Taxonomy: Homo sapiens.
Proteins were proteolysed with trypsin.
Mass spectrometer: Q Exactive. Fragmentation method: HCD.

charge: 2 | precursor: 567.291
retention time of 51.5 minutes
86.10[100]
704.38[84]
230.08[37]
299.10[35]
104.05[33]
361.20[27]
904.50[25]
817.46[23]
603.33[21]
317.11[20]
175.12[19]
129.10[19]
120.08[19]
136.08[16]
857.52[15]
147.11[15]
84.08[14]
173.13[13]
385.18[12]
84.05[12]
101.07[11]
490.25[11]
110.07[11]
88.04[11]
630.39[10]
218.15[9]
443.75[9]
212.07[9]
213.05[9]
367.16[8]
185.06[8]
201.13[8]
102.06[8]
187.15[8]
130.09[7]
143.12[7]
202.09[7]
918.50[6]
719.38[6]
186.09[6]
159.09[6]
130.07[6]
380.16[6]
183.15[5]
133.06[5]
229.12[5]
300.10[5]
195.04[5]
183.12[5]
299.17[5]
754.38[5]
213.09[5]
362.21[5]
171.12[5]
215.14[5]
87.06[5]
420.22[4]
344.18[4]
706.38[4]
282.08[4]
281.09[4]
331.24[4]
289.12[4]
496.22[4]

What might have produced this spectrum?
DNSITLEWR
Confidence in the match: very strong, 99%
Alternatives: none found

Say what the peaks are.
immonium E-H2O at 84.05; immonium L/I at 86.10; immonium N at 87.06; a1 at 88.04; immonium E at 102.06; immonium W at 159.09; internal SI-CO at 173.13; y1 at 175.12; internal SI-H2O at 183.12; internal IT-CO at 187.15; internal SI at 201.13; a2 at 202.09; b2-H2O at 212.07; b2-NH3 at 213.05; internal IT at 215.14; b2 at 230.08; a3 at 289.12; b3-H2O at 299.10; b3 at 317.11; y2-NH3 at 344.18; y2 at 361.20; y7-H2O++ at 443.75; y3 at 490.25; y4 at 603.33; y5 at 704.38; y6 at 817.46; y7 at 904.50